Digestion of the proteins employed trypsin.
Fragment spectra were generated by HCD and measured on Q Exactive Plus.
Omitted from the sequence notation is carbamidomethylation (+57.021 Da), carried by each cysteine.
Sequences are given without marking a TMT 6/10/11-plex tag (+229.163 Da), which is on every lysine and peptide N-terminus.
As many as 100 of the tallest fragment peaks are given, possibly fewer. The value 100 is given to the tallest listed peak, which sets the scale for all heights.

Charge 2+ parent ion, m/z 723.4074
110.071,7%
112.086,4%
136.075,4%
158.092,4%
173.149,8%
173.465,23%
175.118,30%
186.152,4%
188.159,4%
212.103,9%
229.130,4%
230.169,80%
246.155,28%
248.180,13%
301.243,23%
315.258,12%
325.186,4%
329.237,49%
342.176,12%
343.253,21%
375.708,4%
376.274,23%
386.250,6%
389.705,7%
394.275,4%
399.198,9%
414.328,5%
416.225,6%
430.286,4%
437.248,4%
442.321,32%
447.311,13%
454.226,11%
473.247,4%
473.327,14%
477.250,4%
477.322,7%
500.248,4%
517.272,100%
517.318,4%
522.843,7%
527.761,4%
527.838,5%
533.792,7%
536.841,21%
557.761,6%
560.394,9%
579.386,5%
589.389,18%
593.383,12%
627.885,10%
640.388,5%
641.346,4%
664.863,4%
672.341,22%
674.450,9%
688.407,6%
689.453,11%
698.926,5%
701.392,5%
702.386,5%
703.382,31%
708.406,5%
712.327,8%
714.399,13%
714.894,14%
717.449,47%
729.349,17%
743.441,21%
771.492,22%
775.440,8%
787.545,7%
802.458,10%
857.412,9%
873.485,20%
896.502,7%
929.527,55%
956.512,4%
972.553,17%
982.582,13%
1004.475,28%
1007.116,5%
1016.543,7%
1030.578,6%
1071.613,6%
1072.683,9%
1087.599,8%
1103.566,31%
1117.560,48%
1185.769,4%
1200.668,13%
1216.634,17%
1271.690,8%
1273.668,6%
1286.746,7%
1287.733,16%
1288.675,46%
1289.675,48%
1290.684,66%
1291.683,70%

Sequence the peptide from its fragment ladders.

The uncharged mass of the precursor at m/z 723.4074 (2+) is 1444.800 Da.

Here is the y series, read from the C-terminus and starting from water plus a proton (19.018):
y1 175.118: +156.100 = R
y2 246.155: +71.037 = A
y 743.441: +497.286 = a gap, left open
y 1016.543: +273.102 = a mass that would fit C(+57.02) + L/I, or S + W
y 1103.566: +87.023 = S
Last y ion to MH+: 342.24 = L/I with the terminal +229.16

In the b series, reading runs from the N-terminus and begins at a proton (1.007):
b1 343.253: +342.246 = L/I with the terminal +229.16
b2 430.286: +87.033 = S
b3 517.318: +87.032 = S
b 703.382: +186.064 = a mass that would fit W, or A + D, or E + G
b 873.485: +170.103 = a mass that would fit A + V, or G + L/I
b 972.553: +99.068 = V
b 1071.613: +99.060 = V
b 1200.668: +129.055 = E
b 1271.690: +71.022 = A
(MH+ - H2O) less the final b ion: 156.11 = R

Partial sequence: LSS[186.064 Da][170.103 Da]VVEAR. L = Leu or Ile.

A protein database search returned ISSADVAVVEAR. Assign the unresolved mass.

186.064 Da is AD, whose residues add up to 186.064.
170.103 Da is VA, whose residues add up to 170.106.
Whole peptide: calculated 1444.809 Da, measured 1444.800.

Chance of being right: 0.99
Peaks accounted for: 175.118 [y1], 246.155 [y2], 743.441 [y7], 1016.543 [y10], 1103.566 [y11], 343.253 [b1], 430.286 [b2], 517.318 [b3], 703.382 [b5], 873.485 [b7], 972.553 [b8], 1071.613 [b9], 1200.668 [b10], 1271.690 [b11], 158.092 [y1-17], 229.130 [y2-17], 315.258 [a1], 714.399 [precursor-18^2+], 714.894 [precursor-17^2+], 112.086 [immonium R-17], 230.169 [tag ion]
Likely interfering peptide: VIFQPDTGPSR, 2+, precursor 723.41. Ions: 416.225 [y4], 442.321 [b2], 517.272 [y5], 589.389 [b3], 717.449 [b4], 729.349 [y7], 857.412 [y8], 929.527 [b6], 1004.475 [y9], 1030.578 [b7], 1087.599 [b8], 1117.560 [y10]